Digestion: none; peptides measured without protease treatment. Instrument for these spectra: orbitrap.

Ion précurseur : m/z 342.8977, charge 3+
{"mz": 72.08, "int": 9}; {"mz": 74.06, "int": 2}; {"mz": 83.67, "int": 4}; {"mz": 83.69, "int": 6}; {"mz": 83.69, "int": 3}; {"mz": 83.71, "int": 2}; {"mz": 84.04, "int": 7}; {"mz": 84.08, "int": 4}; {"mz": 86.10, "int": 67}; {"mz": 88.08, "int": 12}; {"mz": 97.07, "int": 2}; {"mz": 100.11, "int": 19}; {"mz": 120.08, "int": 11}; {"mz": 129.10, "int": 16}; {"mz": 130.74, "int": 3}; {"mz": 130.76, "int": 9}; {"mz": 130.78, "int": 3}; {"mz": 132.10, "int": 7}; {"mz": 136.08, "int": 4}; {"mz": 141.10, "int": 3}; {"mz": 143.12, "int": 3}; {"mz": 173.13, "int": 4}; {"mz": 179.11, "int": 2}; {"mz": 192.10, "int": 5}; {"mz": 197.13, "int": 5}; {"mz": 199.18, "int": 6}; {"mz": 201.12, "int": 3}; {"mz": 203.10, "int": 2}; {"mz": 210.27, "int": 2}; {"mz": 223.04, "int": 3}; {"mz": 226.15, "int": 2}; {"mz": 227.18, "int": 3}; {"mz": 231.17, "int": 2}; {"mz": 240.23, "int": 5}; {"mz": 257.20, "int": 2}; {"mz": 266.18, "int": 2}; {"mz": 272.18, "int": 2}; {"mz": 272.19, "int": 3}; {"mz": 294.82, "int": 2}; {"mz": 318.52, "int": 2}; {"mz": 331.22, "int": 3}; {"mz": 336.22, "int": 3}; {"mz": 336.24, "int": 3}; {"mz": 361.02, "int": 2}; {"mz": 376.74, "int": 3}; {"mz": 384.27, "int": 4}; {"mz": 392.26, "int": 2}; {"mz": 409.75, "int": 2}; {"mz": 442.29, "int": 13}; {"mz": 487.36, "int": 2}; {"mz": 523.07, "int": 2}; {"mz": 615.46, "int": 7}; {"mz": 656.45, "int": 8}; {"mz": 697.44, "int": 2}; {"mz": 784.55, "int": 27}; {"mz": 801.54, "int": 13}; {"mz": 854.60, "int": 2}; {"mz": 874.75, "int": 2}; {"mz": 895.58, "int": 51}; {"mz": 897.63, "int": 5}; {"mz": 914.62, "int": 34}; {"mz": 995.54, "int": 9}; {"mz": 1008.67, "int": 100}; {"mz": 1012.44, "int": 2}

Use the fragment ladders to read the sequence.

From precursor m/z 342.8977 and charge 3+, the neutral mass comes to 1025.671 Da.

y ladder as read from the C-terminus, with water plus a proton (19.018) as the base:
y1 132.10: +113.08 = L/I
y2 231.17: +99.07 = V
y? 656.45: +425.28 = unidentified residues
y? 784.55: +128.10 = K
y? 897.63: +113.08 = L/I
From the end of the y ladder to the whole peptide (MH+): 129.05 = E

What the steps support is ELK(425.28 Da)VL; they leave the rest open. I and L are not distinguished.

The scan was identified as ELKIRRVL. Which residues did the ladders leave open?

425.28 Da is IRR, whose residues add up to 425.286.
Total: 1025.671 Da calculated, 1025.671 Da from the precursor.

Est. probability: 99%
Interpreted peaks: 86.10 -> imm. L/I | 895.58 -> b7 | 784.55 -> y6 | 72.08 -> imm. V | 656.45 -> y5 | 132.10 -> y1 | 84.04 -> imm. E-H2O | 897.63 -> y7 | 84.08 -> imm. K-NH3 | 384.27 -> y6-NH3^2 | 272.19 -> y4^2 | 231.17 -> y2